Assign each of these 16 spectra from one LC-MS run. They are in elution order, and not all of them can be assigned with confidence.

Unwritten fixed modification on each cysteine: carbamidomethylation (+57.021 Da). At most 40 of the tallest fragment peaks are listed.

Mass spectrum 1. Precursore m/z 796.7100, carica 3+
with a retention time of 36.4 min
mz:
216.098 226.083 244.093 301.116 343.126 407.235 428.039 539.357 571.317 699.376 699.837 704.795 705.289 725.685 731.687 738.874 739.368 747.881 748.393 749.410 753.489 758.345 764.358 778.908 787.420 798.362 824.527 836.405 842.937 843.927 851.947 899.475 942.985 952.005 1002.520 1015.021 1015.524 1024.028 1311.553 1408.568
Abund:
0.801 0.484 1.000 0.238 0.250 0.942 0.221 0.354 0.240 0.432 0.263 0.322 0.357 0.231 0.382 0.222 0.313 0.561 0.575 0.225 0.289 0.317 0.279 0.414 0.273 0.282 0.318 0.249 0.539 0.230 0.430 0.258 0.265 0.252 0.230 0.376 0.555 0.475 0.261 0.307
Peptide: NEGSSIEDAQTS(ph)QHATLK(+4)PER(+6)
Match confidence: 70%
Alternatives: NEGSSIEDAQT(ph)SQHATLK(+4)PER(+6) 25%
The site of the modification is ambiguous.
Protein's organism: Homo sapiens
Explained peaks, taking the likeliest candidate:
  244.093 b2+
  407.235 y3+
  216.098 a2+
  226.083 b2-H2O+
  1024.028 y19-H3PO4++
  851.947 y15-H3PO4++
  778.908 y13++
  539.357 y4+
  824.527 y7+
  753.489 y6+
  787.420 y14-H3PO4++
  952.005 y17-H3PO4++
  836.405 y14++
  301.116 b3+

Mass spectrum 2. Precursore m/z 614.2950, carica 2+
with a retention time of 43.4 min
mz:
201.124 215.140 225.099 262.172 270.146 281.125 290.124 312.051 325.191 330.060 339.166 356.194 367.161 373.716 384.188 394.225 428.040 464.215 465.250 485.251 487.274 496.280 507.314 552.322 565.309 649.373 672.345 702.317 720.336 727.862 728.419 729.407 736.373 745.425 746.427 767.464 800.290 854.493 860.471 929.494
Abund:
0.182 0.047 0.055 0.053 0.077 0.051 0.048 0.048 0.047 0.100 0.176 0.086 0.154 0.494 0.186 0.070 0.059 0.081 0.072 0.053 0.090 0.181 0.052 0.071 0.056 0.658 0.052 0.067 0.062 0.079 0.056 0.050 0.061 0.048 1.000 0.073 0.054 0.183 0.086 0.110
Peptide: SIS(ph)NPPGSNLR(+6)
Match confidence: 98%
Alternatives: -
Precursor mass error: +0.2 ppm
Bonds covered: 5 of 10
Protein's organism: Homo sapiens
Explained peaks:
  746.427 y7+
  649.373 y6+
  373.716 y7++
  384.188 b4-H3PO4+
  201.124 b2+
  339.166 PPGS internal
  929.494 y9-H3PO4+
  860.471 y8+
  270.146 b3-H3PO4+
  465.250 y9-H3PO4++
  552.322 y5+
  728.419 y7-H2O+
  565.309 precursor-H3PO4++
  729.407 y7-NH3+
  325.191 y6++

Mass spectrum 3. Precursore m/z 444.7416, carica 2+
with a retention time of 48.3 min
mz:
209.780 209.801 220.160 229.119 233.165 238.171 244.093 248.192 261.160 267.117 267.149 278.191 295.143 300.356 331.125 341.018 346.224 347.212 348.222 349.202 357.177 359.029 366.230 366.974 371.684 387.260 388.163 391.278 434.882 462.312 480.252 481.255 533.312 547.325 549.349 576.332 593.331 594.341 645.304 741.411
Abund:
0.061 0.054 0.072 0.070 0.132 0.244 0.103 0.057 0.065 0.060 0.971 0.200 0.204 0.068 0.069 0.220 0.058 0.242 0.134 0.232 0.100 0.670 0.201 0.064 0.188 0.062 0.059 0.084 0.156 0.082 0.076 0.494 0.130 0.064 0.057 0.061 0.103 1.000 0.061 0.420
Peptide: FFIDQSK(+4)
Match confidence: 99%
Alternatives: -
Precursor mass error: -0.5 ppm
Bonds covered: 5 of 6
Protein's organism: Homo sapiens
Explained peaks:
  594.341 y5+
  267.149 a2+
  481.255 y4+
  741.411 y6+
  238.171 y2+
  349.202 y3-NH3+
  295.143 b2+
  366.230 y3+
  348.222 y3-H2O+
  233.165 FI-CO internal
  244.093 DQ internal
  357.177 IDQ internal
  220.160 y2-H2O+
  229.119 ID internal
  331.125 DQS internal
  261.160 FI internal
  576.332 y5-H2O+

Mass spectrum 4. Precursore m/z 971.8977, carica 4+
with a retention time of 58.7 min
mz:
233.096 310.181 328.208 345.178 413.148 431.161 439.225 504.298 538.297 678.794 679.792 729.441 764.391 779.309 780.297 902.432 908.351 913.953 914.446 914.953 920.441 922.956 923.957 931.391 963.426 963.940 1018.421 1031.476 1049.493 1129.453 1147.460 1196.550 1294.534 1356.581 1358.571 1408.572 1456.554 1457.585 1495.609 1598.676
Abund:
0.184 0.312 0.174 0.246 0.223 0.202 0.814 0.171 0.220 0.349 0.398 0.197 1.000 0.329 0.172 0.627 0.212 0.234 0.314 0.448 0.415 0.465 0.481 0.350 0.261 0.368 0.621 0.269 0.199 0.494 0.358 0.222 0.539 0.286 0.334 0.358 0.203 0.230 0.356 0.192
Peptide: unidentified

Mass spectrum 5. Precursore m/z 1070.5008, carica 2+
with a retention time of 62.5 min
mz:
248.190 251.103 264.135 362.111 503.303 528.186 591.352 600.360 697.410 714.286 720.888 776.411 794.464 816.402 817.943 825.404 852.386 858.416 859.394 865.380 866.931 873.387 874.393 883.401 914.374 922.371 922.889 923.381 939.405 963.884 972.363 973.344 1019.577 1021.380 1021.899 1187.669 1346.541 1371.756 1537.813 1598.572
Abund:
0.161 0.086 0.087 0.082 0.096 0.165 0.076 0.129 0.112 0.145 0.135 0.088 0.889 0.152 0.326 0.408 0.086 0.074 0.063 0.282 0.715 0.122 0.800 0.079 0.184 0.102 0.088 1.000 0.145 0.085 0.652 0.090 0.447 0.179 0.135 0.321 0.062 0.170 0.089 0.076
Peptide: DYEPPS(ph)PSPAPGAPPPPPQR(+6)
Match confidence: 95%
Alternatives: -
Precursor mass error: +4.7 ppm
Bonds covered: 8 of 19
Protein's organism: Homo sapiens
Explained peaks:
  794.464 y7+
  866.931 y17++
  1019.577 y10+
  817.943 y17-H3PO4++
  1187.669 y12+
  1371.756 y14+
  720.888 y15-H3PO4++
  600.360 y5+
  697.410 y6+
  503.303 y4+
  1537.813 y16-H3PO4+
  251.103 a2+
  362.111 PPS(ph) internal
  858.416 y17-NH3++
  1346.541 b13+

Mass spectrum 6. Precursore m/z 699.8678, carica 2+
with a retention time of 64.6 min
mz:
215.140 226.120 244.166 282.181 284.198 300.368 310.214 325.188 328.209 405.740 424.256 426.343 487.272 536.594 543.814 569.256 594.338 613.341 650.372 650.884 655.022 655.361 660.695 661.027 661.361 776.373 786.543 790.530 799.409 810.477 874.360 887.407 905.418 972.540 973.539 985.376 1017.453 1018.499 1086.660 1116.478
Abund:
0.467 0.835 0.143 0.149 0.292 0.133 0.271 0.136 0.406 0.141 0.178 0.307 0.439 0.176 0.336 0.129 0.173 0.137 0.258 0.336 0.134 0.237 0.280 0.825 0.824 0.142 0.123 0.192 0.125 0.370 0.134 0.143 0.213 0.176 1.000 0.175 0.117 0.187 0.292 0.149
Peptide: LTIYS(ph)EADLR(+6)K(+4)
Match confidence: 99%
Alternatives: -
Precursor mass error: +0.7 ppm
Bonds covered: 2 of 10
Protein's organism: Homo sapiens
Explained peaks:
  973.539 y8-H3PO4+
  215.140 b2+
  487.272 y8-H3PO4++
  810.477 y7-H3PO4+
  543.814 y9-H3PO4++
  650.884 precursor-H3PO4++
  426.343 y3+
  310.214 b3-H2O+
  594.338 y10-H3PO4++
  405.740 y7-H3PO4++

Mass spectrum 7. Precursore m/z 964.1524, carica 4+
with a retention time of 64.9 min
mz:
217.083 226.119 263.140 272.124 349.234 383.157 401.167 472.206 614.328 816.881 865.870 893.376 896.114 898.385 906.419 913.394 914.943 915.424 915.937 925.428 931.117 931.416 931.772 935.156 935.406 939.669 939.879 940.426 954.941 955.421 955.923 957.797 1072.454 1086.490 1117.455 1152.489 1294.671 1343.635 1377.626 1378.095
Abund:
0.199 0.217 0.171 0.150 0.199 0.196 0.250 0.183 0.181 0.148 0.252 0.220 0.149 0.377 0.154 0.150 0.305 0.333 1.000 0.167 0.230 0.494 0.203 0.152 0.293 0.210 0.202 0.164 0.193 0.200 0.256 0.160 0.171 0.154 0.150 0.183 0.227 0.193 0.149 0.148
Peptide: SPSEAADEVCALEEK(+4)EPQK(+4)NES(ph)SNAS(ph)EEEACEK(+4)
Match confidence: 20%
Alternatives: SPSEAADEVCALEEK(+4)EPQK(+4)NESS(ph)NAS(ph)EEEACEK(+4) 20%; SPSEAADEVCALEEK(+4)EPQK(+4)NES(ph)S(ph)NASEEEACEK(+4) 15%; none of these 45%
The site of the modification is ambiguous.
Explained peaks, taking the likeliest candidate:
  898.385 y7+
  401.167 b4+
  939.669 precursor-H3PO4++++
  383.157 b4-H2O+
  472.206 b5+
  1152.489 y10-H3PO4+
  1117.455 b11+
  272.124 b3+

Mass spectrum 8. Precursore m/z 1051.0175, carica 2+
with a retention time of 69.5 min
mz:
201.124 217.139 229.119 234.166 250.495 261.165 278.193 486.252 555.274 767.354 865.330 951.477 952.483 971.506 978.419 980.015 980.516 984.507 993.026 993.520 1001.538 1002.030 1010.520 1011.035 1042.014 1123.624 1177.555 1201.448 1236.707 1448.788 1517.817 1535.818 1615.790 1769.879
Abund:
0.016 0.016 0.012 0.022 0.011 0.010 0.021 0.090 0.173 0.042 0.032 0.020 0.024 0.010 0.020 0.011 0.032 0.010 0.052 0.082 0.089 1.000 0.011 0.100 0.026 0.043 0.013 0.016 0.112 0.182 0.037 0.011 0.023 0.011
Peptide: AR(+6)HDS(ph)PDLAPNVTYSLPR(+6)
Match confidence: 90%
Alternatives: -
Precursor mass error: +0.6 ppm
Bonds covered: 6 of 17
Protein's organism: Homo sapiens
Explained peaks:
  1002.030 precursor-H3PO4++
  1448.788 y13+
  555.274 b5-H3PO4+
  1236.707 y11+
  486.252 b4+
  1123.624 y10+
  767.354 b7-H3PO4+
  1517.817 y14-H3PO4+
  865.330 b7+
  1042.014 precursor-H2O++
  952.483 b9-H3PO4+ isotope
  1615.790 y14+
  234.166 b2+
  278.193 y2+
  978.419 b8+
  951.477 b9-H3PO4+
  217.139 b2-NH3+
  201.124 VT internal
  229.119 DL internal
  261.165 y2-NH3+

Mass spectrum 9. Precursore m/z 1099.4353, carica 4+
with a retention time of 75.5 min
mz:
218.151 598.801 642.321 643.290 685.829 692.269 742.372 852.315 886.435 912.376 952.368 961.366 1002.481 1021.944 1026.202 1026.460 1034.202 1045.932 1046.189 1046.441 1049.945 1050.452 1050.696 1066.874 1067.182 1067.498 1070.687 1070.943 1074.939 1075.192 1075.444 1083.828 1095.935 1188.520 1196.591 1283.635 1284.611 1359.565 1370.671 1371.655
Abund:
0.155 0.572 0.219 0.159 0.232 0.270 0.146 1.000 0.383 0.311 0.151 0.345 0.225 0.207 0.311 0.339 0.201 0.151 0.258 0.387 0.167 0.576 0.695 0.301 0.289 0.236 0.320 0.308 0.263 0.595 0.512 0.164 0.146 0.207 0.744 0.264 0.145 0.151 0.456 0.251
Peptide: NTADHDES(ph)PPRT(ph)PTGNAPSS(ph)ES(ph)DIDISSPNVSHDESIAK
Match confidence: 20%
Alternatives: NTADHDES(ph)PPRT(ph)PTGNAPS(ph)SES(ph)DIDISSPNVSHDESIAK 15%; NTADHDES(ph)PPRT(ph)PTGNAPS(ph)S(ph)ESDIDISSPNVSHDESIAK 15%; none of these 50%
The site of the modification is ambiguous.
Explained peaks, taking the likeliest candidate:
  852.315 b8-H3PO4+
  1196.591 y11+
  1075.192 precursor-H3PO4++++ isotope
  598.801 y11++
  1075.444 precursor-H3PO4++++ 2nd isotope
  1370.671 y13+
  1046.441 b10-H3PO4+
  886.435 y8+
  961.366 b17++
  912.376 b17-H3PO4++
  692.269 b12-H3PO4++
  1283.635 y12+
  1074.939 precursor-H3PO4++++
  685.829 y13++
  642.321 y12++
  1188.520 y22-H3PO4++
  218.151 y2+
  952.368 b17-H2O++
  742.372 y14++

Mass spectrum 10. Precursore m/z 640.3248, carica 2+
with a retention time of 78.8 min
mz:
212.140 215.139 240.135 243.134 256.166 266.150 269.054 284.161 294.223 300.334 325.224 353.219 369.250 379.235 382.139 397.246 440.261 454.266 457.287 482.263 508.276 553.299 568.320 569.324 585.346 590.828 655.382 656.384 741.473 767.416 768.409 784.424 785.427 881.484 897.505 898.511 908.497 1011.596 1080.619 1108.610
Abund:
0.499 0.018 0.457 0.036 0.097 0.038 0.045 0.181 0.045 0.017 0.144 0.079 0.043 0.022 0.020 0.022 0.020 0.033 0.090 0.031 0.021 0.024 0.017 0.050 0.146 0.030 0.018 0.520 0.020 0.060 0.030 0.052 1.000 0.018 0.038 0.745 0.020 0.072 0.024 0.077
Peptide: TS(ph)IIEAQYLR(+6)
Match confidence: 85%
Alternatives: T(ph)SIIEAQYLR(+6) 15%
The site of the modification is ambiguous.
Precursor mass error: +2.7 ppm
Bonds covered: 7 of 9
Protein's organism: Homo sapiens
Explained peaks, taking the likeliest candidate:
  785.427 y6+
  898.511 y7+
  656.384 y5+
  284.161 b3-H3PO4+
  585.346 y4+
  457.287 y3+
  1011.596 y8+
  767.416 y6-H2O+
  294.223 y2+
  269.054 b2+
  243.134 IE internal
  1080.619 y9-H3PO4+
  397.246 b4-H3PO4+
  382.139 b3+
  440.261 y3-NH3+
  215.139 IE-CO internal
  881.484 y7-NH3+
  568.320 y4-NH3+

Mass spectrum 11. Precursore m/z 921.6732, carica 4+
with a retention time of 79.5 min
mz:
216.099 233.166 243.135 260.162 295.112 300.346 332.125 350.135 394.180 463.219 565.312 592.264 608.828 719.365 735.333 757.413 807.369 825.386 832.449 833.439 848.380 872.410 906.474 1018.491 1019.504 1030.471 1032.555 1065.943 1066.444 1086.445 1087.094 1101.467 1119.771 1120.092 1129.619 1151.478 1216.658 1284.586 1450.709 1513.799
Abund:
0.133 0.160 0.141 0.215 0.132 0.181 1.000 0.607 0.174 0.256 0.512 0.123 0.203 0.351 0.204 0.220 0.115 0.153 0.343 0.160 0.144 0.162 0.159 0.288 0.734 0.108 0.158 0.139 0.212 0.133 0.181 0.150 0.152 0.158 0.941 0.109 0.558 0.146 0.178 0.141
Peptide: DSFIENSSSNCTS(ph)GSSK(+4)PNSPSISPSILSNTEHK(+4)
Match confidence: 15%
Alternatives: DSFIENSS(ph)SNCTSGSSK(+4)PNSPSISPSILSNTEHK(+4) 15%; DSFIENSSS(ph)NCTSGSSK(+4)PNSPSISPSILSNTEHK(+4) 15%; DSFIENSSSNCTSGSS(ph)K(+4)PNSPSISPSILSNTEHK(+4) 15%; none of these 40%
The site of the modification is ambiguous.
Explained peaks, taking the likeliest candidate:
  332.125 b3-H2O+
  1129.619 y10+
  350.135 b3+
  1216.658 y11+
  565.312 y10++
  719.365 y6+
  832.449 y7+
  463.219 b4+
  757.413 y14++
  608.828 y11++
  906.474 y17++
  1032.555 y9+
  243.135 IE internal
  216.099 NT internal
  592.264 b5+

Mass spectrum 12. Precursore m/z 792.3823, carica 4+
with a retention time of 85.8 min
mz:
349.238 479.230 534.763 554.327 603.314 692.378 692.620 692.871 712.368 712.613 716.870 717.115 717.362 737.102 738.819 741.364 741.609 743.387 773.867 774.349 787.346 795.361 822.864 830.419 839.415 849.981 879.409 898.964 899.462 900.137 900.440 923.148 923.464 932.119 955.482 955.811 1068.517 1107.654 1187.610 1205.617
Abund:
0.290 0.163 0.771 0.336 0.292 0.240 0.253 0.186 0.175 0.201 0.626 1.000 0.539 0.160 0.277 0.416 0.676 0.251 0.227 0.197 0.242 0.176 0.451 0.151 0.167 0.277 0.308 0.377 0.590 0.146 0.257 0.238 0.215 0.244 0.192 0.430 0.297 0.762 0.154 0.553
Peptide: GFPASTEAER(+6)HT(ph)PFYALPSSLER(+6)T(ph)PTK(+4)
Match confidence: 20%
Alternatives: GFPAS(ph)TEAER(+6)HTPFYALPSSLER(+6)T(ph)PTK(+4) 20%; GFPAST(ph)EAER(+6)HTPFYALPSSLER(+6)T(ph)PTK(+4) 10%; none of these 50%
The site of the modification is ambiguous.
Explained peaks, taking the likeliest candidate:
  1107.654 y10-H3PO4+
  741.609 y25++++ isotope
  899.462 y15++ isotope
  1205.617 y10+
  741.364 y25++++
  898.964 y15++
  554.327 y10-H3PO4++
  603.314 y10++
  349.238 y3+
  849.981 y15-H3PO4++
  932.119 y23+++
  692.378 y5+
  479.230 PFYA internal
  1187.610 y10-H2O+

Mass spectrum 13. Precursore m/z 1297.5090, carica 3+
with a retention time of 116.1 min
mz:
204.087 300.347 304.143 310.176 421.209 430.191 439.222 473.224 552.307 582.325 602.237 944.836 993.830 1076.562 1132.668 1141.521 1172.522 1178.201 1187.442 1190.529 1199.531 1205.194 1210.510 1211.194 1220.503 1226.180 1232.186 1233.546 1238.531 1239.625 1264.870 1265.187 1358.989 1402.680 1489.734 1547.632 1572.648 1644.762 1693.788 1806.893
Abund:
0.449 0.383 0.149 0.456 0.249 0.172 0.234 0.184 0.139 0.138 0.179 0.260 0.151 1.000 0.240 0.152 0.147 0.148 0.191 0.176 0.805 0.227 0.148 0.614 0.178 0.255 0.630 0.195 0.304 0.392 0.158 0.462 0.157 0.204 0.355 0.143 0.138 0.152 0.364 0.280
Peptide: RM(ox)GS(ph)GDS(ph)SRSCETS(ph)SQDLGFSYYPAENLIEYK
Match confidence: 10%
Alternatives: RM(ox)GS(ph)GDSS(ph)RSCETS(ph)SQDLGFSYYPAENLIEYK 10%; RM(ox)GS(ph)GDS(ph)SRSCETSS(ph)QDLGFSYYPAENLIEYK 10%; RM(ox)GS(ph)GDSS(ph)RSCETSS(ph)QDLGFSYYPAENLIEYK 10%; none of these 60%
The site of the modification is ambiguous.
Explained peaks, taking the likeliest candidate:
  1076.562 y9+
  310.176 y2+
  1239.625 y10+
  1693.788 y14+
  1489.734 y12+
  1806.893 y15+
  421.209 y3-H2O+
  439.222 y3+
  1402.680 y11+
  602.237 b6-H3PO4+
  430.191 b4-H3PO4+
  1264.870 precursor-H3PO4+++
  1358.989 b23-H3PO4++
  993.830 b17-H3PO4++
  304.143 b2+
  552.307 y4+

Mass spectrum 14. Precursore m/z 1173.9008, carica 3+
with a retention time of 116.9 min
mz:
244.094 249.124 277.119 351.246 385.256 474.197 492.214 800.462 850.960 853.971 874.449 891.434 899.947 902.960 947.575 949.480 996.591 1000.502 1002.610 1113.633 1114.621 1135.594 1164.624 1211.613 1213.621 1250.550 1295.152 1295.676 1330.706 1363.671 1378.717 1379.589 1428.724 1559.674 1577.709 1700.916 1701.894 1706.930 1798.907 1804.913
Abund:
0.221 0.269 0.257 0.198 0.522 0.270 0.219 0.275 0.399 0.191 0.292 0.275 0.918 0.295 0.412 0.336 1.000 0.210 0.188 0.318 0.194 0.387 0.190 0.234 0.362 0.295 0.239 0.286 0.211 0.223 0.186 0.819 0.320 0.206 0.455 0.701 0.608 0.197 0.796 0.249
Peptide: FEN(deam)GAFTYYGVSALTVPSSVHQS(ph)PVSSLQPIR
Match confidence: 90%
Alternatives: -
Precursor mass error: +1.3 ppm
Bonds covered: 10 of 31
Protein's organism: Homo sapiens
Explained peaks:
  996.591 y9+
  899.947 y16++
  1798.907 y16+
  1700.916 y16-H3PO4+
  385.256 y3+
  850.960 y16-H3PO4++
  1135.594 y21++
  1213.621 y23++
  949.480 y17++
  1428.724 y12+
  1250.550 b11+
  800.462 y7+
  891.434 y16-NH3++
  249.124 a2+
  277.119 b2+
  1295.152 y24++
  244.094 N(deam)GA internal
  1330.706 y12-H3PO4+
  1164.624 y23-H3PO4++

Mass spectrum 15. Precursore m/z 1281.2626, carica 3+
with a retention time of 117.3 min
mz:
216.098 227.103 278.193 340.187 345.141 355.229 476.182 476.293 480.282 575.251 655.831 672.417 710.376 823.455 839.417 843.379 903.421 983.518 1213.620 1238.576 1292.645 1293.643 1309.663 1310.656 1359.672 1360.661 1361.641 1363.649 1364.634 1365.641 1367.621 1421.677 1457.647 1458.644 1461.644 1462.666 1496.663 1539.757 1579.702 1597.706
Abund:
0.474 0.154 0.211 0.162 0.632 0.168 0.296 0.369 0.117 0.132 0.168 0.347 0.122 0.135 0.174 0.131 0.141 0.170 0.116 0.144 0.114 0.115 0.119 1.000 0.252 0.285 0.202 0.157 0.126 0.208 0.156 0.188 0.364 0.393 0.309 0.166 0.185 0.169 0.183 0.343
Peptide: SQEMVTGGILGPGNHLLDS(ph)PSLTPGEYGDS(ph)PVPTPR(+6)
Match confidence: 55%
Alternatives: SQEMVTGGILGPGNHLLDSPSLT(ph)PGEYGDS(ph)PVPTPR(+6) 20%; SQEMVTGGILGPGNHLLDSPS(ph)LTPGEYGDS(ph)PVPTPR(+6) 15%
The site of the modification is ambiguous.
Protein's organism: Homo sapiens
Explained peaks, taking the likeliest candidate:
  345.141 b3+
  216.098 b2+
  1458.644 y13+ isotope
  476.293 y4+
  1457.647 y13+
  672.417 y6+
  476.182 b4+
  1359.672 y13-H3PO4+
  278.193 y2+
  839.417 y7+
  903.421 b9+
  575.251 b5+
  1364.634 y26-H3PO4++

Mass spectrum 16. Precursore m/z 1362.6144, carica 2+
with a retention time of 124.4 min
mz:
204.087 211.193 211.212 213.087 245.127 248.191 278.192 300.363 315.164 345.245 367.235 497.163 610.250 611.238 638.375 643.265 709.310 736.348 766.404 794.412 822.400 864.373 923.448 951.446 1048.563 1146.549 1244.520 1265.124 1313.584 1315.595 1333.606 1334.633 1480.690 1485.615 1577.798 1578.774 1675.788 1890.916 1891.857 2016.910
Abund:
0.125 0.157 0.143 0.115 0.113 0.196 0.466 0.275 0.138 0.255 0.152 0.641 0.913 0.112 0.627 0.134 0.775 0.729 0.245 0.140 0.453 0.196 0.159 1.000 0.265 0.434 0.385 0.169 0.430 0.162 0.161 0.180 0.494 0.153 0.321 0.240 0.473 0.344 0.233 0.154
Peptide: DDEHIVLEPGDLFPPFS(ph)PPPS(ph)PR(+6)
Match confidence: 90%
Alternatives: -
Precursor mass error: +4.6 ppm
Bonds covered: 9 of 22
Protein's organism: Homo sapiens
Explained peaks:
  951.446 b8+
  610.250 b5+
  709.310 b6+
  736.348 y6+
  497.163 b4+
  638.375 y6-H3PO4+
  1480.690 b13+
  1675.788 y15-H3PO4+
  278.192 y2+
  822.400 b7+
  1146.549 y10-H3PO4+
  1244.520 y10+
  1890.916 b17-H3PO4+
  1315.595 b12-H2O+
  1333.606 b12+
  923.448 a8+
  245.127 FP internal

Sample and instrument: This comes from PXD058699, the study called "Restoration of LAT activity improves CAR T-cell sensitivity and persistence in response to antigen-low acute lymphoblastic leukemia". The biological source of the sample is Homo sapiens. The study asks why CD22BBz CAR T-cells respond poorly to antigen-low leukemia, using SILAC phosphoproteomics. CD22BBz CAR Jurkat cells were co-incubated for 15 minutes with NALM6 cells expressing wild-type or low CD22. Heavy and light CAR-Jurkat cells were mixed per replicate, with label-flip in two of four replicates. Sample conditions: strain: Jurkat (CD22BBz CAR clone) co-incubated with NALM6; material: cells; time: 15 min co-incubation; extract: phosphopeptides (TiO2 and Fe-NTA enrichment); fraction: high pH fraction 6. The peptides result from digestion with trypsin. Spectra were acquired by HCD fragmentation; the instrument was Q Exactive HF-X.